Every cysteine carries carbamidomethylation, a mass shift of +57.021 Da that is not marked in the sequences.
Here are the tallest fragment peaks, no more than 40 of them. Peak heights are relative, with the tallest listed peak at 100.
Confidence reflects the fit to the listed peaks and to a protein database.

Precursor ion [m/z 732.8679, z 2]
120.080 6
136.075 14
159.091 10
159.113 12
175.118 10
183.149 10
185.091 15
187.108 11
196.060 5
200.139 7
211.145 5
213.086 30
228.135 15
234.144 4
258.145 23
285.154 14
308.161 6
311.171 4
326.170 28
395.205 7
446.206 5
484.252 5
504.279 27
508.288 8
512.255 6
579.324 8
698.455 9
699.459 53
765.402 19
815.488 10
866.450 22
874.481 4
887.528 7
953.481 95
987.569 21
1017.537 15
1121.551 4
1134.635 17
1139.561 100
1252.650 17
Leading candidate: DPIWSTWALYGR (prob. 99%)
PTMs: none
Formula: C70H97N17O18
Calculated monoisotopic mass: 1463.7197 Da
Intensity explained: 61%
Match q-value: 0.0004
Fragment assignments:
m/z 136.075: imm. Y
m/z 159.091: imm. W
m/z 175.118: y1
m/z 183.149: internal PI-28
m/z 185.091: a2
m/z 211.145: internal PI
m/z 213.086: b2
m/z 308.161: b3-18
m/z 326.170: b3
m/z 395.205: y3
m/z 446.206: internal STWA
m/z 484.252: internal PIWS
m/z 508.288: y4
m/z 579.324: y5
m/z 765.402: y6
m/z 866.450: y7
m/z 953.481: y8
m/z 1121.551: y9-18
m/z 1139.561: y9
m/z 1252.650: y10

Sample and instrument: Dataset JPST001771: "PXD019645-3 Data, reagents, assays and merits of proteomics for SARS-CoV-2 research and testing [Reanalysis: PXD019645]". The proteins underwent trypsin digestion. Recorded on Orbitrap Fusion Lumos.